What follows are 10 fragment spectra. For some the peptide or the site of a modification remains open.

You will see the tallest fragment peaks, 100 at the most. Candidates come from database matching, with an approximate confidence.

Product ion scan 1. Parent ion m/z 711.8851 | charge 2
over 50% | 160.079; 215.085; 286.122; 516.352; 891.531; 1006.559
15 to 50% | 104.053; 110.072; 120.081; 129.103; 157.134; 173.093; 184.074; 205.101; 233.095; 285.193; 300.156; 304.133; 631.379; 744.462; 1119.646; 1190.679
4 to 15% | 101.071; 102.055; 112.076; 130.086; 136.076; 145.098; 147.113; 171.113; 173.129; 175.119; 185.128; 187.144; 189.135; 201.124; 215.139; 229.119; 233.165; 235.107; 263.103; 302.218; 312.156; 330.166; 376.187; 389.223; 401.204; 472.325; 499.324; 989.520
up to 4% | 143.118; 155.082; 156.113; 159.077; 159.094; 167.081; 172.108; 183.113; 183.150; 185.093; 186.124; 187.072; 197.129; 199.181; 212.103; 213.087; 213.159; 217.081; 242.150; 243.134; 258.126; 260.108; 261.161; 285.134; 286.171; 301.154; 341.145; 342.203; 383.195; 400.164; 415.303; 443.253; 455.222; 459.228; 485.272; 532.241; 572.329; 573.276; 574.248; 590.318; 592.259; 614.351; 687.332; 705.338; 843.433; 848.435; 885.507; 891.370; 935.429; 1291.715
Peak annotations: 189.135 = y1, 302.218 = y2, 415.303 = y3, 516.352 = y4, 631.379 = y5, 744.462 = y6, 891.531 = y7, 1006.559 = y8, 1119.646 = y9, 1190.679 = y10, 1291.715 = y11, 233.095 = b2, 304.133 = b3, 532.241 = b5, 172.108 = y1-NH3, 285.193 = y2-NH3, 499.324 = y4-NH3, 614.351 = y5-NH3, 215.085 = b2-H2O, 286.122 = b3-H2O, 205.101 = a2, 145.098 = TA-CO internal, 155.082 = TA-H2O internal, 157.134 = AL-CO internal, 173.093 = TA internal, 185.128 = AL internal, 187.144 = TL-CO internal, 197.129 = TL-H2O internal, 201.124 = LD-CO internal, 215.139 = TL internal, 217.081 = DT internal, 229.119 = LD internal, 233.165 = FI-CO internal, 235.107 = DF-CO internal, 261.161 = FI internal, 263.103 = DF internal, 300.156 = ALD internal, 312.156 = IDT-H2O internal, 330.166 = IDT internal, 376.187 = LDF internal, 401.204 = TALD internal, 443.253 = IDTL internal, 104.053 = M immonium, 120.081 = F immonium
Suggested sequence: MTALDFIDTLIR(+14.02) [90%]
Mass error: -2.2 ppm | Intensity explained: 75% | Taxon: Neurospora crassa

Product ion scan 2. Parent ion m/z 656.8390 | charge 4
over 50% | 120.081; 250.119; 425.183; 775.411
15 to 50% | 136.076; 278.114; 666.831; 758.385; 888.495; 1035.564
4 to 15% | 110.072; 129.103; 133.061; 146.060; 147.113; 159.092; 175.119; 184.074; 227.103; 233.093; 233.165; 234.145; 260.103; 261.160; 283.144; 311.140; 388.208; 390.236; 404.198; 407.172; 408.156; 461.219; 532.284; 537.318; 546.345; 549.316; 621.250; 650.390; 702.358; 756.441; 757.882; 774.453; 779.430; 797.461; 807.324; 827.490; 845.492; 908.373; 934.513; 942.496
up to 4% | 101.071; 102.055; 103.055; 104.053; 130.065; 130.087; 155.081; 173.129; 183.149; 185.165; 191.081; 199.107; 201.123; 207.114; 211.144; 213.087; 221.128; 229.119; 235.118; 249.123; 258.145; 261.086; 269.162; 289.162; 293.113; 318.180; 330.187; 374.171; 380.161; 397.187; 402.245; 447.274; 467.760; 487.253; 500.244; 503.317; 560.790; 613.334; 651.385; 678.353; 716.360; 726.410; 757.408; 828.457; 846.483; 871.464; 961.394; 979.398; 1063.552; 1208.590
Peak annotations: 147.113 = y1, 234.145 = y2, 390.236 = y4, 503.317 = y5, 650.390 = y6, 779.430 = y7, 942.496 = y8, 500.244 = b4, 613.334 = b5, 726.410 = b6, 797.461 = b7, 934.513 = b8, 467.760 = b8++, 1063.552 = b9, 532.284 = b9++, 560.790 = b10++, 666.831 = b12++, 716.360 = b13++, 129.103 = y1-H2O, 130.087 = y1-NH3, 120.081 = b2-NH3++, 757.882 = b14-H2O++, 758.385 = b14-NH3++, 1035.564 = a9, 318.180 = FLG internal, 102.055 = E immonium, 110.072 = H immonium, 136.076 = Y immonium
Suggested sequence: VRDELIAHEGPDVTFYEFLGVSK picked at isotope +3 [99%]
Intensity explained: 36% | Taxon: Neurospora crassa

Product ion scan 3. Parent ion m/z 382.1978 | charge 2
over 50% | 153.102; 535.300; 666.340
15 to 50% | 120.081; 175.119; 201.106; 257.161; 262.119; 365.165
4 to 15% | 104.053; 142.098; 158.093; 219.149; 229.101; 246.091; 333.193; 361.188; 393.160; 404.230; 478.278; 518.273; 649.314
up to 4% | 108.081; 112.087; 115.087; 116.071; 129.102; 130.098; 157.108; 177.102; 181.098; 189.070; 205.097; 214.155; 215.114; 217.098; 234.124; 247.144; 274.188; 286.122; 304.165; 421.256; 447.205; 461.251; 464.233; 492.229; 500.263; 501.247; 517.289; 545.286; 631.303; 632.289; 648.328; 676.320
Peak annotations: 175.119 = y1, 274.188 = y2, 421.256 = y3, 478.278 = y4, 535.300 = y5, 666.340 = y6, 229.101 = b2, 286.122 = b3, 157.108 = y1-H2O, 158.093 = y1-NH3, 257.161 = y2-NH3, 404.230 = y3-NH3, 461.251 = y4-NH3, 518.273 = y5-NH3, 649.314 = y6-NH3, 201.106 = a2, 177.102 = GF-CO internal, 189.070 = MG internal, 205.097 = GF internal, 219.149 = FV-CO internal, 246.091 = MGG internal, 247.144 = FV internal, 262.119 = GGF internal, 304.165 = GFV internal, 361.188 = GGFV internal, 393.160 = MGGF internal, 104.053 = M immonium, 112.087 = R-NH3 immonium, 120.081 = F immonium
Suggested sequence: PMGGFVR [99%]
Mass error: -4.8 ppm | Intensity explained: 73% | Taxon: Neurospora crassa | Termini: one end was not made by the enzyme

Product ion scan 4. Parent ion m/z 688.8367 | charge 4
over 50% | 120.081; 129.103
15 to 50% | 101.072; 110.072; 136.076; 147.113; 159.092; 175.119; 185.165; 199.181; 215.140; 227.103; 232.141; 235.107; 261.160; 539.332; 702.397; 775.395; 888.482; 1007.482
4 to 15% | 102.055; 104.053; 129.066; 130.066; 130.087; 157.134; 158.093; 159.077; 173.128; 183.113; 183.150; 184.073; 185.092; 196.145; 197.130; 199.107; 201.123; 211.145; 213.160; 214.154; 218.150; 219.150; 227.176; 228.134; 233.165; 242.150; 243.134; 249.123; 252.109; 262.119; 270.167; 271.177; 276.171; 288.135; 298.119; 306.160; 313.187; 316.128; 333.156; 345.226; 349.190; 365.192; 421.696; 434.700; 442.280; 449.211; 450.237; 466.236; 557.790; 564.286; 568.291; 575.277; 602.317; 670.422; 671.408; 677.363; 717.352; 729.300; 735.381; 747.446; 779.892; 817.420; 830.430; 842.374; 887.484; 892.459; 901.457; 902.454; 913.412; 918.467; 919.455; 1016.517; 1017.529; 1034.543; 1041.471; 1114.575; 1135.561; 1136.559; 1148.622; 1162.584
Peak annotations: 147.113 = y1, 218.150 = y2, 349.190 = y3, 450.237 = y4, 564.286 = y5, 677.363 = y6, 892.459 = y9, 1007.482 = y10, 1135.561 = y11, 568.291 = y11++, 228.134 = b2, 365.192 = b3, 466.236 = b4, 842.374 = b7, 421.696 = b7++, 913.412 = b8, 1041.471 = b9, 129.103 = y1-H2O, 130.087 = y1-NH3, 201.123 = y2-NH3, 817.420 = y8-H2O, 449.211 = b4-NH3, 1136.559 = b10-H2O, 313.187 = AQI internal, 101.072 = Q immonium, 102.055 = E immonium, 104.053 = M immonium, 110.072 = H immonium, 120.081 = F immonium, 159.092 = W immonium
Suggested sequence: LNHTFNDAQIEWFKN(+0.98)GSALNTMAK picked at isotope +1 [90%]
Intensity explained: 40% | Taxon: Neurospora crassa

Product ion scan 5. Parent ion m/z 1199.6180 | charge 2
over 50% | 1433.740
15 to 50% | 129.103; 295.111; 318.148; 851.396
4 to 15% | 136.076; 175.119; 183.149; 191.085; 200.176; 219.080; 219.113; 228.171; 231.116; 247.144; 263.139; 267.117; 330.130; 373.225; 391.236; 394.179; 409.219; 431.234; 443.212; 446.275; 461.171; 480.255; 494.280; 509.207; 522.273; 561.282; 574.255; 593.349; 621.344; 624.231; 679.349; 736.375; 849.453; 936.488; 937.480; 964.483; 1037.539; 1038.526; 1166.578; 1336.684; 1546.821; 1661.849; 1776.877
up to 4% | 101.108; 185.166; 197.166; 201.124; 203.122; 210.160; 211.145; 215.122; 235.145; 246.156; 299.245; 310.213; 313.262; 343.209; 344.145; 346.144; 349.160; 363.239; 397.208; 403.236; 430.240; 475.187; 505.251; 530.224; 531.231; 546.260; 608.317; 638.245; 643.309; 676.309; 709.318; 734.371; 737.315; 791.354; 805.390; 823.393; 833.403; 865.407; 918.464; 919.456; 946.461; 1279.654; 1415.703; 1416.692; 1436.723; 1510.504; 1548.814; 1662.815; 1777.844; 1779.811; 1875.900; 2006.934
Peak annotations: 175.119 = y1, 246.156 = y2, 409.219 = y3, 480.255 = y4, 608.317 = y5, 679.349 = y6, 849.453 = y8, 936.488 = y9, 1037.539 = y10, 1166.578 = y11, 1279.654 = y12, 1336.684 = y13, 1433.740 = y14, 1546.821 = y15, 1661.849 = y16, 1776.877 = y17, 228.171 = b2, 391.236 = b3, 522.273 = b4, 621.344 = b5, 736.375 = b6, 851.396 = b7, 964.483 = b8, 919.456 = y9-NH3, 210.160 = b2-H2O, 211.145 = b2-NH3, 373.225 = b3-H2O, 505.251 = b4-NH3, 946.461 = b8-H2O, 101.108 = a1, 200.176 = a2, 363.239 = a3, 494.280 = a4, 593.349 = a5, 203.122 = MV-CO internal, 231.116 = MV internal, 235.145 = VY-CO internal, 263.139 = VY internal, 267.117 = YM-CO internal, 295.111 = YM internal, 330.130 = VDD internal, 344.145 = DDI internal, 346.144 = MVD internal, 394.179 = VYM internal, 397.208 = PGIE internal, 443.212 = VDDI internal, 461.171 = MVDD internal, 509.207 = YMVD internal, 136.076 = Y immonium
Suggested sequence: KVYMVDDIPGIETSGLAQAYAR picked at isotope +1 [99%]
Intensity explained: 68% | Taxon: Neurospora crassa

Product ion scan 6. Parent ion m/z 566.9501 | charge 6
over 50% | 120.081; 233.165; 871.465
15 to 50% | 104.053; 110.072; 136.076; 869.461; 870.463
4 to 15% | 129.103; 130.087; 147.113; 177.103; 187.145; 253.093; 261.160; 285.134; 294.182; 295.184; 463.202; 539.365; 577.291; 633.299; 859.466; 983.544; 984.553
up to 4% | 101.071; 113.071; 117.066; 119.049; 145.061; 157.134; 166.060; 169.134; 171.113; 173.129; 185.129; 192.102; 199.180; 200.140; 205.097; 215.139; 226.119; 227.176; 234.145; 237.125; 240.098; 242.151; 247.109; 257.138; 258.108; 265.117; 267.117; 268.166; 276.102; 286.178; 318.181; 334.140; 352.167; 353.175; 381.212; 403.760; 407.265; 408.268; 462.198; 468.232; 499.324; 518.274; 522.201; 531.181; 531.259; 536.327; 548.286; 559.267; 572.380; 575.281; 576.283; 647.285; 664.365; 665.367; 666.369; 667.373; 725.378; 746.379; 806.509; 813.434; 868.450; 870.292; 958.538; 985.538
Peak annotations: 147.113 = y1, 234.145 = y2, 381.212 = y3, 518.274 = y4, 633.299 = y5, 746.379 = y6, 859.466 = y7, 958.538 = y8, 145.061 = b2, 276.102 = b3, 129.103 = y1-H2O, 130.087 = y1-NH3, 522.201 = b5-H2O, 117.066 = a2, 268.166 = LAT-H2O internal, 286.178 = LAT internal, 531.181 = HDYD internal, 104.053 = M immonium, 110.072 = H immonium, 120.081 = F immonium, 136.076 = Y immonium
Suggested sequence: SGMYTILATVHDYDFHGTALDKVLIDHFSK picked at isotope +2 [90%]
Intensity explained: 38% | Taxon: Neurospora crassa

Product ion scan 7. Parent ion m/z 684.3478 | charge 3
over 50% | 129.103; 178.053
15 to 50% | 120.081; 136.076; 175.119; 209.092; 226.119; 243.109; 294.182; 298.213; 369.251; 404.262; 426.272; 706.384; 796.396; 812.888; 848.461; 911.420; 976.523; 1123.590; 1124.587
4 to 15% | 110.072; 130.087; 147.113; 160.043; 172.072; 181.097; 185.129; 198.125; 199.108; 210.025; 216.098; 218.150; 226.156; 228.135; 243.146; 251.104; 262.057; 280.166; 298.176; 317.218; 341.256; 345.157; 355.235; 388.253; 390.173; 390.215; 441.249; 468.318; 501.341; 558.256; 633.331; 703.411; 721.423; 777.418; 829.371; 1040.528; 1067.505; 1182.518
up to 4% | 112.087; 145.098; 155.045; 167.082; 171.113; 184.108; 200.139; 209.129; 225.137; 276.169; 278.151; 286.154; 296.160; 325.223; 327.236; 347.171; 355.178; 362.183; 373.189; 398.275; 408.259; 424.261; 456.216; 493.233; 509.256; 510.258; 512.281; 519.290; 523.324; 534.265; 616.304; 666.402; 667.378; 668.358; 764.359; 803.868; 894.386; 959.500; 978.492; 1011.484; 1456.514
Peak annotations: 175.119 = y1, 404.262 = y3, 519.290 = y4, 633.331 = y5, 796.396 = y6, 911.420 = y7, 456.216 = y7++, 1067.505 = y9, 534.265 = y9++, 764.359 = y13++, 812.888 = y14++, 226.156 = b2, 426.272 = b4, 523.324 = b5, 721.423 = b7, 1040.528 = b10, 616.304 = y5-NH3, 894.386 = y7-NH3, 803.868 = y14-H2O++, 209.129 = b2-NH3, 408.259 = b4-H2O, 703.411 = b7-H2O, 398.275 = a4, 278.151 = PPT-H2O internal, 280.166 = PTV-H2O internal, 294.182 = VPP internal, 296.160 = PPT internal, 298.176 = PTV internal, 558.256 = PPTFD internal, 112.087 = R-NH3 immonium, 120.081 = F immonium, 136.076 = Y immonium
Suggested sequence: KPTVPPTFDGVDYNDTKR picked at isotope +1 [99%]
Intensity explained: 34% | Taxon: Neurospora crassa

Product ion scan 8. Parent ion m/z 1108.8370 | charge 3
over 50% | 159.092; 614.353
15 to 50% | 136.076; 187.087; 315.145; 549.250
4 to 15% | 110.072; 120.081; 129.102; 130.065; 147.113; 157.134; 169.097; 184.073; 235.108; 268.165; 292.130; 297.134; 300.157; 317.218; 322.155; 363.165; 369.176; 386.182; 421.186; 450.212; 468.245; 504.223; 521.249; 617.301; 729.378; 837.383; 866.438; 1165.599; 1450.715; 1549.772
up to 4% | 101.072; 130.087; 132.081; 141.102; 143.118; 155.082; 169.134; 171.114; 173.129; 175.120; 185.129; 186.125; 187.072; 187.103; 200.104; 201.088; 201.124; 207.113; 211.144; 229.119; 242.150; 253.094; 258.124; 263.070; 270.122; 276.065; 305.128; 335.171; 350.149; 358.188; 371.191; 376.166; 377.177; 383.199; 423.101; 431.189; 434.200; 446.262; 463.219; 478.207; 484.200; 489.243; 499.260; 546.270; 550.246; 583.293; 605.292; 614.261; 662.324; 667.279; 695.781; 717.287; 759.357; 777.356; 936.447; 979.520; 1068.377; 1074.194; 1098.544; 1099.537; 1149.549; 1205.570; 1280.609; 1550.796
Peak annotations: 147.113 = y1, 317.218 = y3, 446.262 = y4, 614.353 = y6, 729.378 = y7, 866.438 = y8, 979.520 = y9, 1165.599 = y10, 1280.609 = y11, 1450.715 = y13, 315.145 = b3, 478.207 = b4, 549.250 = b5, 662.324 = b6, 777.356 = b7, 129.102 = y1-H2O, 130.087 = y1-NH3, 297.134 = b3-H2O, 759.357 = b7-H2O, 101.072 = a2, 450.212 = a4, 521.249 = a5, 141.102 = PA-CO internal, 143.118 = GL-CO internal, 157.134 = AL-CO internal, 169.097 = PA internal, 171.114 = GL internal, 185.129 = AL internal, 187.072 = DA internal, 201.088 = AE internal, 201.124 = LD-CO internal, 207.113 = YA-CO internal, 229.119 = LD internal, 235.108 = YA internal, 253.094 = HD internal, 258.124 = AW internal, 263.070 = DM(+15.99) internal, 276.065 = C(+57.02)D internal, 300.157 = ALD internal, 322.155 = WY-CO internal, 350.149 = WY internal, 369.176 = PAEA internal, 371.191 = ALDA internal, 421.186 = AWY internal, 423.101 = C(+57.02)DM(+15.99) internal, 463.219 = YALD internal, 468.245 = PAEAV internal, 110.072 = H immonium, 136.076 = Y immonium, 159.092 = W immonium
Suggested sequence: GAWYALDAAC(+57.02)DM(+15.99)GYN(+0.98)VVGLDWLHDPAEAVK [60%]; GAWYALDAAC(+57.02)DM(+15.99)GYNVVGLDWLHDPAEAVK picked at isotope +1 [30%]
Taxon: Neurospora crassa

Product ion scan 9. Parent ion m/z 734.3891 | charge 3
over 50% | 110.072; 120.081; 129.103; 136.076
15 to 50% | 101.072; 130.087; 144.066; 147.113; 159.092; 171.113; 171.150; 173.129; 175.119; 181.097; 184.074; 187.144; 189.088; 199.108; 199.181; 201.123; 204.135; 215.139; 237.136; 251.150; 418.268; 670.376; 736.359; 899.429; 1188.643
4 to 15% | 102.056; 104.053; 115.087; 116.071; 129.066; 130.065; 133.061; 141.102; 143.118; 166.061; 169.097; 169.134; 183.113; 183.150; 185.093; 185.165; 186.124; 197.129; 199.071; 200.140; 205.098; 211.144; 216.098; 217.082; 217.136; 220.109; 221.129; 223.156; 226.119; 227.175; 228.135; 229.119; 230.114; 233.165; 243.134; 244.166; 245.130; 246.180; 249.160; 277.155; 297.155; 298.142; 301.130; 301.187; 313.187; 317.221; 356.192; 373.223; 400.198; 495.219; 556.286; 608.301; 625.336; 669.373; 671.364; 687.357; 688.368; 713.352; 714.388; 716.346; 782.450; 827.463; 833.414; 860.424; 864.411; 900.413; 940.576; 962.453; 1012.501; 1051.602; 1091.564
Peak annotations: 175.119 = y1, 373.223 = y3, 714.388 = y6, 827.463 = y7, 1091.564 = y9, 1188.643 = y10, 688.368 = y17+++, 251.150 = b2, 495.219 = b4, 608.301 = b5, 736.359 = b6, 899.429 = b7, 1012.501 = b8, 356.192 = y3-NH3, 223.156 = a2, 101.072 = Q immonium, 102.056 = E immonium, 110.072 = H immonium, 136.076 = Y immonium
Suggested sequence: HLEDLQYLPTYLNNIPTR picked at isotope +1 [99%]
Intensity explained: 27% | Taxon: Neurospora crassa

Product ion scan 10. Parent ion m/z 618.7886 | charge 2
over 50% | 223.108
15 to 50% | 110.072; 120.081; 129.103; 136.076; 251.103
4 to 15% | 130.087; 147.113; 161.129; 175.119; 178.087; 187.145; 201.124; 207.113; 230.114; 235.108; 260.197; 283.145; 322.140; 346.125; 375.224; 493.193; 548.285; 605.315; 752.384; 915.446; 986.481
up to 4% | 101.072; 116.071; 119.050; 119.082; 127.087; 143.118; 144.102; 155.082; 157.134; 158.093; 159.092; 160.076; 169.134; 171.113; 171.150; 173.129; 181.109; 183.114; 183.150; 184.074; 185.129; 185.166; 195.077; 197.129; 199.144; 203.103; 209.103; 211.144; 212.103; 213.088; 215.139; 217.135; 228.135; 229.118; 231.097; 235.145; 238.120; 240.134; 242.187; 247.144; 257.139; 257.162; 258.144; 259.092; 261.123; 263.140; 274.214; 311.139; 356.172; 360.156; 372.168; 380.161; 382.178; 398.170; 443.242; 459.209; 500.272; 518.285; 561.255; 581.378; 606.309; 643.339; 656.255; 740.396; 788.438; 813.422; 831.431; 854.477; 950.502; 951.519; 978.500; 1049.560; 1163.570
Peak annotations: 147.113 = y1, 260.197 = y2, 375.224 = y3, 518.285 = y4, 605.315 = y5, 752.384 = y6, 915.446 = y7, 986.481 = y8, 251.103 = b2, 322.140 = b3, 129.103 = y1-H2O, 130.087 = y1-NH3, 242.187 = y2-H2O, 500.272 = y4-H2O, 223.108 = a2, 201.124 = DL-CO internal, 203.103 = SE(+14.02)-CO internal, 207.113 = YA-CO internal, 213.088 = SE(+14.02)-H2O internal, 229.118 = DL internal, 231.097 = SE(+14.02) internal, 235.108 = YA internal, 259.092 = E(+14.02)D internal, 283.145 = YF-CO internal, 311.139 = YF internal, 346.125 = SE(+14.02)D internal, 382.178 = AYF internal, 398.170 = YAY internal, 459.209 = SE(+14.02)DL internal, 493.193 = FSE(+14.02)D internal, 120.081 = F immonium, 136.076 = Y immonium
Suggested sequence: SYAYFSE(+14.02)DLK [90%]
Mass error: -6.8 ppm | Intensity explained: 68% | Taxon: Neurospora crassa

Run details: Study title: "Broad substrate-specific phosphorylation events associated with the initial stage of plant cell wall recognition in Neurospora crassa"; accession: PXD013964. Source species: Neurospora crassa. Digestion of the proteins employed trypsin. Instrument of acquisition: Q Exactive.